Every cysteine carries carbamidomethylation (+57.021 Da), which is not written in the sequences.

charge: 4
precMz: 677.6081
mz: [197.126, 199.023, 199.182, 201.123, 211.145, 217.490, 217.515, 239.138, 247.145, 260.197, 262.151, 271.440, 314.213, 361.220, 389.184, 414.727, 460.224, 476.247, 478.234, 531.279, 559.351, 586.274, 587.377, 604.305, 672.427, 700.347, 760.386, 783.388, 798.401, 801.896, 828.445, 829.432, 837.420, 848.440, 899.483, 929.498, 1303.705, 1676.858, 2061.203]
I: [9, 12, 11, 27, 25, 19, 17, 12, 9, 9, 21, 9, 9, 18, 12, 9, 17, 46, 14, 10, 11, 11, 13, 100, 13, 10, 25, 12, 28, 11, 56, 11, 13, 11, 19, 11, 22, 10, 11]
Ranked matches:
- ASFTAVSEFLLTHPVLSFGVQDVSR (prob. 90%)
Modified residues: none
Elemental formula: C124H191N31O37
Theoretical neutral mass: 2706.4017 Da
Error: +0.6 ppm
Intensity explained: 35%
Cleavages seen: 6 of 24
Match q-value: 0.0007
Protein: Enhancer of mRNA-decapping protein 4 (edc4, Q1LUT1)
Residues: 441-465
Protein's organism: Danio rerio
Measured neutral mass: 2706.403 Da
Annotation: y2 = 262.151, y3 = 361.220, y4 = 476.247, y5 = 604.305, y12 = 1303.705, b5 = 478.234, b4-H2O = 389.184, b5-H2O = 460.224

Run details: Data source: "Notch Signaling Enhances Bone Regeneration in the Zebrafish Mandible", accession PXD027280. Sample organism: Danio rerio. Sample conditions: material: regenerating mandible tissue. The enzyme used for digestion was trypsin. These spectra were measured on Q Exactive HF. The peak lists were processed by MaxQuant, which moves fragments of known charge to their 1+ m/z.